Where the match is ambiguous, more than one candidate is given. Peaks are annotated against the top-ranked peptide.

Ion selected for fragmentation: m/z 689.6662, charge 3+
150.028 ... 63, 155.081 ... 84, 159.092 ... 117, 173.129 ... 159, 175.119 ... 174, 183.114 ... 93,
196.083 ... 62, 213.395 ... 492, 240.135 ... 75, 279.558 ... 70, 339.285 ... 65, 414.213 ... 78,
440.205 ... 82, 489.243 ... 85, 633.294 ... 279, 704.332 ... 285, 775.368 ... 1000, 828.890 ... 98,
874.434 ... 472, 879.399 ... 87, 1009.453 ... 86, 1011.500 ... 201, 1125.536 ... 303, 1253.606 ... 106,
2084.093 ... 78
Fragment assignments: 175.12 (y1 +R), 489.24 (y4 +GQE), 633.29 (y6 +GS), 704.33 (y7 +A), 775.37 (y8 +A), 874.43 (y9 +V), 1011.50 (y10 +H), 1125.54 (y11 +N), 1253.61 (y12 +Q), 414.21 (y3-H2O), 183.11 (b2-H2O), 240.14 (b3-H2O), 173.13 (a2), 155.08 (internal-GP)
Best match: LSGGPSSDLQNHVAAGSGQER, probability 0.90
PTMs: none
Bonds covered: 9 of 20
Organism: Homo sapiens
Measured neutral mass: 2065.977 Da
Order not fixed by the main ion series: L1-L9, G16-S17, G18-E20

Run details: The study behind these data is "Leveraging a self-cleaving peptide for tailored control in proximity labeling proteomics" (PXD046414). Organism(s): Homo sapiens. Experimental condition: material: cells; extract: streptavidin pull-down of biotinylated proteins. Enzyme: trypsin. Instrument = Q Exactive HF. Fragments with a clear isotope pattern were recalculated as singly charged ions.